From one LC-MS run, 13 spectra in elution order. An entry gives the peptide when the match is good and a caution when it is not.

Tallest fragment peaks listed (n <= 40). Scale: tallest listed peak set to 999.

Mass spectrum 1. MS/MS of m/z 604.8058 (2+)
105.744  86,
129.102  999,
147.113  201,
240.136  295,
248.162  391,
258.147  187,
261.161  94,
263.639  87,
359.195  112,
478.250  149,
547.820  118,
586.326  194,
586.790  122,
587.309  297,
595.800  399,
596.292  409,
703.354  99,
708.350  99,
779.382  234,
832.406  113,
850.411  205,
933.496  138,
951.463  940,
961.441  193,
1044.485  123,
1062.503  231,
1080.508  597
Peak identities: y1 +K at 147.11 | y2 +T at 248.16 | y4 +TE at 478.25 | y6 +TE at 708.35 | y7 +A at 779.38 | y8 +A at 850.41 | y9 +T at 951.46 | y10 +E at 1080.51 | b2 +KE at 258.15 | b3 +T at 359.20 | b8 at 832.41 | b9 +E at 961.44 | b10 +T at 1062.50 | y1-18 at 129.10 | b2-18 at 240.14 | b10-18 at 1044.49 | precursor-18^2 at 595.80 | precursor-17^2 at 596.29
Peptide matches:
1. KETAATETETK (0.99)
Molecular formula: C49H85N13O22; Protein match: Endothelin-converting enzyme 1 (Celly_1578, F0RA58); Taxon: Cellulophaga lytica; Order not fixed by the main ion series: T6-E7

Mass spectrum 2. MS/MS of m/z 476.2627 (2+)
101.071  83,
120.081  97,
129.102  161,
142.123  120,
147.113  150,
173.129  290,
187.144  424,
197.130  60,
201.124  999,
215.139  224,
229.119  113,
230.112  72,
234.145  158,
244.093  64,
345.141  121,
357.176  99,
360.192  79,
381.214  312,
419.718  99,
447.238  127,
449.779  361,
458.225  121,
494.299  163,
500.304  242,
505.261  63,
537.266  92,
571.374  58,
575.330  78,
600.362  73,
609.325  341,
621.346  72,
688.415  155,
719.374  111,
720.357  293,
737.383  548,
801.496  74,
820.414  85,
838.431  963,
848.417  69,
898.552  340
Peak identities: y1 +K at 147.11 | y2 +S at 234.15 | y3 +F at 381.21 | y4 +I at 494.30 | y5 +D at 609.33 | y6 +Q at 737.38 | y7 +T at 838.43 | y7^2 at 419.72 | b2 +IT at 215.14 | b4 +QD at 458.23 | y1-18 at 129.10 | y6-18 at 719.37 | y6-17 at 720.36 | y6-18^2 at 360.19 | y7-18 at 820.41 | b2-18 at 197.13 | a2 at 187.14 | int. TQ at 230.11 | int. QD at 244.09 | int. TQD at 345.14 | int. QDI at 357.18 | imm Q at 101.07 | imm F at 120.08
Peptide matches:
1. ITQDIFSK (0.99)
Molecular formula: C43H70N10O14; Protein match: Lipoprotein (Celly_0766, F0RCC1); Taxon: Cellulophaga lytica; Order not fixed by the main ion series: none
Probably co-isolated: DLTVTPIIKHYK/3 at m/z 476.62, with b2 at 229.12 | y3 at 447.24 | y4 at 575.33 | y5 at 688.42 | y6 at 801.50 | y7 at 898.55

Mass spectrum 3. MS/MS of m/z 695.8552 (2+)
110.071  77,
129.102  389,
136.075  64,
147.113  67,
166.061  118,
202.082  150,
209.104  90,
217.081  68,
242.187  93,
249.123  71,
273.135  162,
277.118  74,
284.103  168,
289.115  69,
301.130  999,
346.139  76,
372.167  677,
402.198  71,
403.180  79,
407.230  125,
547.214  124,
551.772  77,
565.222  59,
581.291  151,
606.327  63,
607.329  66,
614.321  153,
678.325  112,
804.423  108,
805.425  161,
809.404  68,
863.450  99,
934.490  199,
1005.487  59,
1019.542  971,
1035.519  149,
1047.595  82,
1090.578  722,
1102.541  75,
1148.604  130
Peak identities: y1 +K at 147.11 | y3 +PY at 407.23 | y5 +SS at 581.29 | y7 +LD at 809.40 | y9 +PL at 1019.54 | y10 +A at 1090.58 | y11^2 +H at 614.32 | b2 +YH at 301.13 | b3 +A at 372.17 | y1-18 at 129.10 | a2 at 273.14 | int. HA at 209.10 | int. LDSS at 403.18 | imm H at 110.07 | imm Y at 136.08
Peptide matches:
1. YHAPLLDSSPYK (0.99)
Molecular formula: C65H95N15O19; Protein match: 3-oxoacyl-(Acyl-carrier-protein) reductase (Celly_2664, F0R9Y6); Taxon: Cellulophaga lytica; Order not fixed by the main ion series: P4-L5, L6-D7, P10-Y11

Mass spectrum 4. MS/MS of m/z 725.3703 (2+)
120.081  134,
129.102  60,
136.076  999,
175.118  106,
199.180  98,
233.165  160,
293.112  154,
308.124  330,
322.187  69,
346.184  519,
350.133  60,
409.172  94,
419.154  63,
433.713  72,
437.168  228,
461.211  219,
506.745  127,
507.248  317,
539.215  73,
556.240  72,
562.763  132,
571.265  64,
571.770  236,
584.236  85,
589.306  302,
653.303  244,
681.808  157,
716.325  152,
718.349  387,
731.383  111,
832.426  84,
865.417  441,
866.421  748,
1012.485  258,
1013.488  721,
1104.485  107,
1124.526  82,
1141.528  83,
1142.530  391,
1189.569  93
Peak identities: y7 at 731.38 | y8 +T at 832.43 | y12 at 1189.57 | y1-18 at 129.10 | a2 at 233.17 | imm F at 120.08
Peptide matches:
1. LFGNGETPESTGIK (0.60)
2. anything else (0.40)
Probably co-isolated: SGYEFFEKDGNR/2 at m/z 724.83, with y1 at 175.12 | b3 at 308.12 | y3 at 346.18 | b4 at 437.17 | y4 at 461.21 | b5 at 584.24 | y5 at 589.31 | y6 at 718.35 | y7 at 865.42 | y8 at 1012.49 | y9 at 1141.53

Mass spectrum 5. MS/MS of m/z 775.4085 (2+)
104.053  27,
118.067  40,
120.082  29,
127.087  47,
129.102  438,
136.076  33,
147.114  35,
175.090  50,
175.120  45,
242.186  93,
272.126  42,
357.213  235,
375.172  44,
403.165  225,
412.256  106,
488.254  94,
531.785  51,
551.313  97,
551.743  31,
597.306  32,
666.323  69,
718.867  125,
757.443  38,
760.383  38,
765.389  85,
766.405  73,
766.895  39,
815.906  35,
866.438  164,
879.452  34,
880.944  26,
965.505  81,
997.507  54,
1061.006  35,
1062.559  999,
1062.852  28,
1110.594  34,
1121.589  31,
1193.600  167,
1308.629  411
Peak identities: y1 +R at 175.12 | y5 at 666.32 | y6 +V at 765.39 | y7 +T at 866.44 | y8 +V at 965.51 | y9 +P at 1062.56 | y9^2 at 531.79 | y10 +M at 1193.60 | y10^2 at 597.31 | y11 +D at 1308.63 | y12^2 +K at 718.87 | b2 +LK at 242.19 | b3 +D at 357.21 | b4 +M at 488.25 | precursor-18^2 at 766.41 | precursor-17^2 at 766.90 | int. KDM at 375.17 | imm M at 104.05 | imm Y at 136.08
Peptide matches:
1. LKDMPVTVDYVNR (0.99)
Molecular formula: C68H112N18O21S; Protein match: Transcription-repair-coupling factor (mfd, F0RBE1); Taxon: Cellulophaga lytica; Order not fixed by the main ion series: D9-N12

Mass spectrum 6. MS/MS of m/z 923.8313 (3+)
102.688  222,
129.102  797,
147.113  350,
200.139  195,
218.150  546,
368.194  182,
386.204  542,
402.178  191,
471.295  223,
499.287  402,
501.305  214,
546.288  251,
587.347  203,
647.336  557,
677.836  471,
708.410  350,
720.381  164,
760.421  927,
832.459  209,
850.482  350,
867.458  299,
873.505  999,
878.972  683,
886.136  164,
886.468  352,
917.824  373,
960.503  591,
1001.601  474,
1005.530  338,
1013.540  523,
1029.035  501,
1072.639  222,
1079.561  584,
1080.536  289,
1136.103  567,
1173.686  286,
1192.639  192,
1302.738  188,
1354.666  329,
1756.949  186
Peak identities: y1 +K at 147.11 | y2 +A at 218.15 | y5 +AQE at 546.29 | y6 +T at 647.34 | y7 +I at 760.42 | y8 +I at 873.51 | y9 +K at 1001.60 | y9^2 at 501.31 | y10 +A at 1072.64 | y11 +T at 1173.69 | y11^2 at 587.35 | y12 +E at 1302.74 | y13^2 +I at 708.41 | y16 +PED at 1756.95 | y16^2 at 878.97 | y17^2 +Y at 960.50 | y18^2 +H at 1029.04 | y19^2 +T at 1079.56 | y20^2 +L at 1136.10 | y21^2 +I at 1192.64 | y24^3 +GSQ at 886.14 | b4 at 386.20 | b5 +I at 499.29 | b8 +LTH at 850.48 | b9 +Y at 1013.54 | b12 +PED at 1354.67 | b12^2 at 677.84 | b18^2 at 1005.53 | y1-18 at 129.10 | y2-18 at 200.14 | b4-18 at 368.19 | a5 at 471.30 | precursor-18^3 at 917.82 | int. THY at 402.18 | y24^3+i at 886.47
Peptide matches:
1. IGSQILTHYPEDIETAKIITAQEAK (0.99)
Molecular formula: C123H201N31O41; Protein match: Magnesium chelatase subunit Chll (Celly_2532, F0RIK5); Taxon: Cellulophaga lytica; Order not fixed by the main ion series: G2-Q4, P10-D12, A21-E23

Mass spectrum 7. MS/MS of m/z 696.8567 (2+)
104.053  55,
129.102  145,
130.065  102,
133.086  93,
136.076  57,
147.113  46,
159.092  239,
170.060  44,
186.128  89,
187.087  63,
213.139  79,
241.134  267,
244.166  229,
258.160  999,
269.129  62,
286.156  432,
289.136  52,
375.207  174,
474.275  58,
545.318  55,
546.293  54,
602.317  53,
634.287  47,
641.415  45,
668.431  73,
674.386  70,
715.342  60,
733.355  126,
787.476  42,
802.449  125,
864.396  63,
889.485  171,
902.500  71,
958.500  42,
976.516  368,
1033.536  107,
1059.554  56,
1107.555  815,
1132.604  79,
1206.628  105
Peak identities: y1 +K at 147.11 | y2 +P at 244.17 | y3 +M at 375.21 | y4 +V at 474.28 | y5 +A at 545.32 | y8 +GSL at 802.45 | y9 +S at 889.49 | y10 +S at 976.52 | y11 +M at 1107.56 | y12 +V at 1206.63 | b2 +WV at 286.16 | y1-18 at 129.10 | y10-18 at 958.50 | a2 at 258.16 | imm M at 104.05 | imm W at 159.09
Peptide matches:
1. WVMSSGSLAVMPK (0.99)
Molecular formula: C62H101N15O17S2; Protein match: Lipopolysaccharide-modifying protein (Celly_0369, F0RI78); Taxon: Cellulophaga lytica; Order not fixed by the main ion series: G6-L8
Probably co-isolated: IDKNANMGIVMDIKEELR/3 at m/z 697.03, with y4 at 546.29 | y5 at 674.39 | y7 at 902.50 | y8 at 1033.54 | y9 at 1132.60

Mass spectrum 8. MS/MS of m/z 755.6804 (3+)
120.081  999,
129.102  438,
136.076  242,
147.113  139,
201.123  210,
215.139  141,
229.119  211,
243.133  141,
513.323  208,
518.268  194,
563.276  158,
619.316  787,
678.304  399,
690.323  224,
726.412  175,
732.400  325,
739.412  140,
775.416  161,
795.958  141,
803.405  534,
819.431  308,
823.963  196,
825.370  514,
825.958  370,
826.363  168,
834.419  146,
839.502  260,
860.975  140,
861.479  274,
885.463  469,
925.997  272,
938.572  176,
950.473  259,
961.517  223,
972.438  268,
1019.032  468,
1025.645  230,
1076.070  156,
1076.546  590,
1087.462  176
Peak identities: y1 +K at 147.11 | y5 at 563.28 | y6 +D at 678.30 | y7 +F at 825.37 | y8 +F at 972.44 | y9 +D at 1087.46 | b6 at 690.32 | b7 +L at 803.41 | b8 +F at 950.47 | y1-18 at 129.10 | imm F at 120.08 | imm Y at 136.08
Peptide matches:
1. ERPGYSLFNNDFFDNSNTK (0.99)
Molecular formula: C100H141N27O34; Protein match: TonB-dependent receptor (Celly_2708, F0RAG2); Taxon: Cellulophaga lytica; Order not fixed by the main ion series: E1-S6, N15-T18
Probably co-isolated: KGAILENIVMDDKGAVDFADTSITQNTR/4 at m/z 756.39, with y4 at 518.27 | y5 at 619.32 | b7 at 726.41 | y6 at 732.40 | y7 at 819.43 | b8 at 839.50

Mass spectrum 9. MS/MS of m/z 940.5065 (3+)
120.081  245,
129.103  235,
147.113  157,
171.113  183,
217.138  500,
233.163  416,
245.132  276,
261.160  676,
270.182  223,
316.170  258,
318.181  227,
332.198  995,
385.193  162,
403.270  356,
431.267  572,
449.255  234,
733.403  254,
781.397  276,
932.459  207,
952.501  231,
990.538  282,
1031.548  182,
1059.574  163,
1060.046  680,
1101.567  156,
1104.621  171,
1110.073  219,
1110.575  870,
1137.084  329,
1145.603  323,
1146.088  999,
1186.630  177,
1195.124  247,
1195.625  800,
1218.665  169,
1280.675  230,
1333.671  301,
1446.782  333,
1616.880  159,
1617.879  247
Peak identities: y1 +K at 147.11 | y3 +C[+71.0371]K at 449.26 | y6 +ANV at 733.40 | y9 +SGI at 990.54 | y11 +DL at 1218.67 | y12 +D at 1333.67 | y13 +I at 1446.78 | y15 +GI at 1616.88 | y22^2 at 1110.07 | y23^2 +A at 1145.60 | y24^2 +V at 1195.12 | b2 +LF at 261.16 | b3 +A at 332.20 | b4 +V at 431.27 | y1-18 at 129.10 | y22-17^2 at 1101.57 | y23-17^2 at 1137.08 | b13-17 at 1186.63 | a2 at 233.16 | a4 at 403.27 | int. AV at 171.11 | int. AVV at 270.18 | int. FAV at 318.18 | imm F at 120.08 | y15+i at 1617.88
Peptide matches:
1. LFAVVATGGTTNAGIIDDLSGIANVC[+71.0371]KK (0.90)
Protein match: Diaminobutyrate decarboxylase (Celly_0226, F0RH23); Taxon: Cellulophaga lytica

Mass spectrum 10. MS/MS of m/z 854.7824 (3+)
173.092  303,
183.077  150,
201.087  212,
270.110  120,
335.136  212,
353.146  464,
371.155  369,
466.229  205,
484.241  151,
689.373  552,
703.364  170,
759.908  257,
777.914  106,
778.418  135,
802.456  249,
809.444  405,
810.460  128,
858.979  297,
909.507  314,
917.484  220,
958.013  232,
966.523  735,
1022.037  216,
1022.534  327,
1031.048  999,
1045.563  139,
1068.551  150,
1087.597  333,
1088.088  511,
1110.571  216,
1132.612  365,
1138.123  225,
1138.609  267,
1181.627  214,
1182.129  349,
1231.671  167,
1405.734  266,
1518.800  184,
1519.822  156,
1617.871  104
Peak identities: y6 at 689.37 | y7 +L at 802.46 | y8 +D at 917.48 | y9 +K at 1045.56 | y10 +S at 1132.61 | y11 +V at 1231.67 | y12 +C[+71.0371] at 1405.73 | y12^2 at 703.36 | y13 +L at 1518.80 | y13^2 at 759.91 | y14 +V at 1617.87 | y14^2 at 809.44 | y15^2 +V at 858.98 | y16^2 +T at 909.51 | y17^2 +N at 966.52 | y18^2 +E at 1031.05 | y19^2 +L at 1087.60 | y20^2 +T at 1138.12 | y21^2 +S at 1181.63 | b2 +EA at 201.09 | y17-17^2 at 958.01 | y18-18^2 at 1022.04 | y18-17^2 at 1022.53 | b2-18 at 183.08 | b3-18 at 270.11 | b4-18 at 371.16 | b5-18 at 484.24 | a2 at 173.09 | y21^2+i at 1182.13
Peptide matches:
1. EASTLENTVVLC[+71.0371]VSKDLPFAQAR (0.90)
Protein match: Thiol peroxidase (tpx, F0RDA7); Taxon: Cellulophaga lytica

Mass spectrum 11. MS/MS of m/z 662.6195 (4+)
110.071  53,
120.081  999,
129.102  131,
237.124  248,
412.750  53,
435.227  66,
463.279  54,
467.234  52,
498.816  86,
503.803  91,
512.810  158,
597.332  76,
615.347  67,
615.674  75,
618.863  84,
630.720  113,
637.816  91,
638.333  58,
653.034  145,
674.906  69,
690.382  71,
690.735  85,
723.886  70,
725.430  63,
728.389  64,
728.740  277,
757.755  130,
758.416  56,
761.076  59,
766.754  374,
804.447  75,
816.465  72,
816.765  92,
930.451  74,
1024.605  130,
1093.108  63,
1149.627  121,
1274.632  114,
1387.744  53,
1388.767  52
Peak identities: y2 +FA at 237.12 | b5 at 597.33 | b6 +K at 725.43 | b7^2 +V at 412.75 | b8^2 +T at 463.28 | b9 +V at 1024.61 | b9^2 at 512.81 | b12^2 +PNL at 674.91 | b19^3 at 728.74 | b20^2 +N at 1149.63 | b20^3 at 766.75 | b21^3 +L at 804.45 | b9-18^2 at 503.80 | imm H at 110.07 | imm F at 120.08
Peptide matches:
1. RTPELKVTVPNLVEEHLLDNLFA (0.90)
Molecular formula: C120H195N31O36; Protein match: Urocanate hydratase (hutU, F0RD00); Taxon: Cellulophaga lytica; Order not fixed by the main ion series: R1-L5, P10-L12, V13-D19, F22-A23

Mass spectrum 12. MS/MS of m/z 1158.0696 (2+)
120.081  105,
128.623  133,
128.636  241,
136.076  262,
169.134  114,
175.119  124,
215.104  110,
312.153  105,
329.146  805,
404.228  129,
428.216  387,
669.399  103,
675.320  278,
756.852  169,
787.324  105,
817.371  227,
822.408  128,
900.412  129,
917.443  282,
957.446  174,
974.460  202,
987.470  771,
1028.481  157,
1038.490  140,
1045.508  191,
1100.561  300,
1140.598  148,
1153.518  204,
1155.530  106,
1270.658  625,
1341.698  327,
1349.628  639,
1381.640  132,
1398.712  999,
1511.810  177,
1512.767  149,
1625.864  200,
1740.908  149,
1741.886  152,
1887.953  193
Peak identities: y1 +R at 175.12 | y4 +GTA at 404.23 | y7 +HEM(ox) at 817.37 | y9 +GI at 987.47 | y10 +L at 1100.56 | y12 +LG at 1270.66 | y13 +A at 1341.70 | y14 +G at 1398.71 | y15 +L at 1511.81 | y16 +N at 1625.86 | y18 +FD at 1887.95 | b2 +DV at 215.10 | b3 +N at 329.15 | b4 +V at 428.22 | b8 at 917.44 | b9 +G at 974.46 | b10 +A at 1045.51 | b7-17 at 787.32 | b8-17 at 900.41 | b9-17 at 957.45 | b10-17 at 1028.48 | imm F at 120.08
Peptide matches:
1. DVNVFDNLGALGLGIHEM(ox)GTAR (0.90)
Molecular formula: C99H159N29O33S; Protein match: Glucose-methanol-choline oxidoreductase (Celly_1667, F0RAT5); Taxon: Cellulophaga lytica; Order not fixed by the main ion series: D1-V2, F5-D6, L11-G12, G14-I15, H16-M18, G19-A21

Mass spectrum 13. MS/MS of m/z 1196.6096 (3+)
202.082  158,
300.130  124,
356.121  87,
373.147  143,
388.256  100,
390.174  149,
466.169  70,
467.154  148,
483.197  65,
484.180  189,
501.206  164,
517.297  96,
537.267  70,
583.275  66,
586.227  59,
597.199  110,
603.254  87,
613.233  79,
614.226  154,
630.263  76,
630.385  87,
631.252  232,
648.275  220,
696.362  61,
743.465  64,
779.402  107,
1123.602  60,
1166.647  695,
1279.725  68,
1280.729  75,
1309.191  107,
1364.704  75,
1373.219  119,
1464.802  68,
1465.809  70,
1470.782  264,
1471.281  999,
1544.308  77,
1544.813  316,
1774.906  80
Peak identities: y3 +LQK at 388.26 | y4 +E at 517.30 | y5 +L at 630.39 | y6 +L at 743.47 | y9 +PYY at 1166.65 | y10 +I at 1279.73 | y12 +NA at 1464.80 | y24^2 at 1470.78 | y25^2 +F at 1544.31 | b2 +SN at 202.08 | b4 +NG at 373.15 | b5 +Q at 501.21 | b6 +F at 648.28 | b4-17 at 356.12 | b5-18 at 483.20 | b5-17 at 484.18 | b6-18 at 630.26 | b6-17 at 631.25 | int. NGQ at 300.13 | int. PVQEE at 583.28 | int. PVQEEL at 696.36 | int. PYYLLE at 779.40 | y10+i at 1280.73 | y12+i at 1465.81
Peptide matches:
1. SNNGQFPVQEELYDNFIKNAIPYYLLELQK (0.90)
Molecular formula: C166H247N39O50; Protein match: Cytochrome c assembly protein (Celly_3147, F0RE09); Taxon: Cellulophaga lytica; Order not fixed by the main ion series: S1-N2, N3-G4, P7-K18, N19-A20, P22-Y24, L28-K30

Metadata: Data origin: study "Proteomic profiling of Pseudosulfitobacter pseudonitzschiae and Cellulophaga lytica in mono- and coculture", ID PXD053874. Species listed for the study: Cellulophaga lytica and Pseudosulfitobacter pseudonitzschiae. The sample: material: cells from agar colonies; medium: RMAR agar (1.2% agar). For digestion, trypsin was used. The spectra come from Orbitrap Exploris 480, and fragmentation was by HCD.